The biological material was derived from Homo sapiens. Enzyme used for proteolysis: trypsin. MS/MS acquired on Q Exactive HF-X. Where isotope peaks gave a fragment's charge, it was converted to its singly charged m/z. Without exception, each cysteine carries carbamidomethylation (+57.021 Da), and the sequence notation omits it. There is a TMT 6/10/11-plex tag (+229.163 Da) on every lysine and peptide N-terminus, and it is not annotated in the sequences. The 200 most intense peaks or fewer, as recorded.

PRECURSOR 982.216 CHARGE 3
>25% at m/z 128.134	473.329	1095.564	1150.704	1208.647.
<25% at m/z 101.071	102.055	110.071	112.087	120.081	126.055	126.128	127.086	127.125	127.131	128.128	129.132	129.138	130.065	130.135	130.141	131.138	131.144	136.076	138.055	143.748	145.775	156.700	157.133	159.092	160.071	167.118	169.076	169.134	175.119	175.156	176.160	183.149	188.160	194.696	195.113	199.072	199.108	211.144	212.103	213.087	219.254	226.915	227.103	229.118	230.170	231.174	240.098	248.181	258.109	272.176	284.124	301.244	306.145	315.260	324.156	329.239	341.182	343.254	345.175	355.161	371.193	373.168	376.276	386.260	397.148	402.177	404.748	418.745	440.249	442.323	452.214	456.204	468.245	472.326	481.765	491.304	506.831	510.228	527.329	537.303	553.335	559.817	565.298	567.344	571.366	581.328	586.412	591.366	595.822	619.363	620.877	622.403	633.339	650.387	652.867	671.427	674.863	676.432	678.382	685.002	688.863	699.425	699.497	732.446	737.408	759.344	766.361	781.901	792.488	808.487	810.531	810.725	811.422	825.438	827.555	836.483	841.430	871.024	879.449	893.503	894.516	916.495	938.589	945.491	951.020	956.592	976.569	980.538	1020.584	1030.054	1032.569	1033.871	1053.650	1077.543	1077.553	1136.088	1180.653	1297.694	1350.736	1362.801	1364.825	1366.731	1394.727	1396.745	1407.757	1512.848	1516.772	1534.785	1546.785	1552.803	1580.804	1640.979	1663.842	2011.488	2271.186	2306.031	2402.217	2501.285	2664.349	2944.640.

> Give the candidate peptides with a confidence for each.
LVEQHGSDIWWTLPPEQLLPK, 99%

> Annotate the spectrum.
1095.564 is b8, 1150.704 is y8, 473.329 is y2, 1208.647 is b9, 128.134 is tag reporter, 1180.653 is a9, 1394.727 is b10, 1663.842 is b12-H2O, 230.170 is intact tag, 2944.640 is p, 376.276 is y1, 586.412 is y3, 1366.731 is a10, 678.382 is PPEQLL internal, 126.128 is tag reporter, 130.141 is tag reporter, 128.128 is tag reporter, 1552.803 is a11, 452.214 is PPEQ internal, 127.125 is tag reporter, 565.298 is PPEQL internal, 127.131 is tag reporter, 893.503 is b6, 110.071 is imm H, 129.138 is tag reporter, 699.425 is b4, 130.135 is tag reporter, 836.483 is b5, 131.138 is tag reporter, 131.144 is tag reporter, 1580.804 is b11, 355.161 is PEQ internal, 571.366 is b3, 1053.650 is y7, 699.497 is y4, 159.092 is imm W, 1077.553 is b8-H2O, 324.156 is PPE internal, 980.538 is b7, 129.132 is tag reporter, 343.254 is b1, 468.245 is PEQL internal, 227.103 is PE internal, 418.745 is b5(2+), 315.260 is a1, 956.592 is y6, 827.555 is y5, 195.113 is PP internal, 808.487 is a5, 527.329 is y7(2+), 101.071 is imm Q, 671.427 is a4, 102.055 is imm E, 442.323 is b2, 211.144 is LP internal, 581.328 is PEQLL internal, 373.168 is WW internal, 183.149 is LP-CO internal, 306.145 is PPE-H2O internal, 688.863 is b10-H2O(2+), 595.822 is b9-H2O(2+), 199.108 is PE-CO internal, 258.109 is EQ internal, 167.118 is PP-CO internal, 231.174 is intact tag M+1, 1364.825 is y10, 481.765 is b7-H2O(2+), 841.430 is b12(2+), 371.193 is EQL internal, 567.344 is y8-NH3(2+), 781.901 is b11-H2O(2+), 938.589 is y6-H2O, 240.098 is EQ-H2O internal, 810.531 is y5-NH3, 397.148 is HGSD internal, 229.118 is VE internal

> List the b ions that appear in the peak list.
b1, b2, b3, b4, b5, b6, b7, b8, b9, b10, b11 and b12.